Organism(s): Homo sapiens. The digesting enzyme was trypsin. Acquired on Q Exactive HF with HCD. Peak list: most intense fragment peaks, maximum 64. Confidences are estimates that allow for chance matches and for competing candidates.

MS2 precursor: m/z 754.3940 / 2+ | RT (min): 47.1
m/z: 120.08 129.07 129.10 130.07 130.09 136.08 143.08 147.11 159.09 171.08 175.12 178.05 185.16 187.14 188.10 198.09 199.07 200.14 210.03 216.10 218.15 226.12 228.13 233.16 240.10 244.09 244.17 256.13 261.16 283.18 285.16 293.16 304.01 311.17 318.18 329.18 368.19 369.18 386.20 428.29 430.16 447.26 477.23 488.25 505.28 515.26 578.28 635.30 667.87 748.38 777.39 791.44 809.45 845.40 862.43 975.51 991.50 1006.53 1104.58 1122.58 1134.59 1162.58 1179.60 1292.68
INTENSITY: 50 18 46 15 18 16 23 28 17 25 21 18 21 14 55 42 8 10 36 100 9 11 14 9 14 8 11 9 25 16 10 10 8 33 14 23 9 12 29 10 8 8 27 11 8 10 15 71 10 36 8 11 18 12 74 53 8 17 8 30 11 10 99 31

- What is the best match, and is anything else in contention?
  NTLGFINLGTSENK (99%)

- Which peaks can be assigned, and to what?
  y1 = 147.11 | y2 = 261.16 | y4 = 477.23 | y5 = 578.28 | y6 = 635.30 | y7 = 748.38 | y8 = 862.43 | y9 = 975.51 | y10 = 1122.58 | y11 = 1179.60 | y12 = 1292.68 | b2 = 216.10 | b3 = 329.18 | b4 = 386.20 | y1-H2O = 129.10 | y1-NH3 = 130.09 | y8-NH3 = 845.40 | y11-NH3 = 1162.58 | b2-H2O = 198.09 | b2-NH3 = 199.07 | b3-H2O = 311.17 | b4-H2O = 368.19 | b4-NH3 = 369.18 | b5-H2O = 515.26 | a2 = 188.10 | int. IN-CO = 200.14 | int. IN = 228.13 | int. EN = 244.09 | int. NLG = 285.16 | int. LGF = 318.18 | immonium F = 120.08

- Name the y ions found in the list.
  y1, y2, y4, y5, y6, y7, y8, y9, y10, y11 and y12.

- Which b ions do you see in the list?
  b2, b3 and b4.